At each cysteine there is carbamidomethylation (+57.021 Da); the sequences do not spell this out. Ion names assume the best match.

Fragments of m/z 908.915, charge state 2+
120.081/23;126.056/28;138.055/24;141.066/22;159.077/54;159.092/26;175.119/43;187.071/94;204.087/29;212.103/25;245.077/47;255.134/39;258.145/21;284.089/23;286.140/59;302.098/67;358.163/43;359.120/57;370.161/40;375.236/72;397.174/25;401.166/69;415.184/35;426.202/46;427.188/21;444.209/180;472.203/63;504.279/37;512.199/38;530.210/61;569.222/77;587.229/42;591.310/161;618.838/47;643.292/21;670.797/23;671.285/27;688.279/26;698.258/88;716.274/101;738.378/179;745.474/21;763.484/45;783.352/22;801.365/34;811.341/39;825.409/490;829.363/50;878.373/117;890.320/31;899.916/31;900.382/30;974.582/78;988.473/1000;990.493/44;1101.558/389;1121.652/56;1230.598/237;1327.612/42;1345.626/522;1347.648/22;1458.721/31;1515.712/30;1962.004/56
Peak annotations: 175.119 -> y1; 375.236 -> y3; 504.279 -> y4; 591.310 -> y5; 738.378 -> y6; 825.409 -> y7; 988.473 -> y8; 1101.558 -> y9; 1230.598 -> y10; 1345.626 -> y11; 1458.721 -> y12; 187.071 -> b2; 302.098 -> b3; 359.120 -> b4; 472.203 -> b5; 587.229 -> b6; 716.274 -> b7; 829.363 -> b8; 1327.612 -> y11-18; 284.089 -> b3-18; 569.222 -> b6-18; 698.258 -> b7-18; 811.341 -> b8-18; 159.077 -> a2; 444.209 -> a5; 688.279 -> a7; 801.365 -> a8; 899.916 -> precursor-18^2+; 245.077 -> ED internal; 286.140 -> DGL internal; 358.163 -> LDE internal; 401.166 -> DGLD internal; 415.184 -> EDGL internal; 120.081 -> imm(F)
Match: GEDGLDEIYSFSESLR (very high, 99%)
Calculated mass: 1815.8163 Da; Matched intensity: 80%; Bond coverage: 13 of 15; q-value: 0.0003; Measured neutral mass: 1815.815 Da; Termini: one end was not made by the enzyme; Order not shown by the fragments: G1-E2, S14-L15

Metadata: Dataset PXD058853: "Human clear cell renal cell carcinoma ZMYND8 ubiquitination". In terms of species, the sample is from Homo sapiens. Conditions of this sample: strain: HEK293T; material: cell lysate immunoprecipitate; genotype: overexpression of tagged ZMYND8, ubiquitin and SPOP. Peptides were generated by digestion with trypsin. Source instrument: LTQ Orbitrap Elite. Note that fragments of known charge are reported as if singly charged.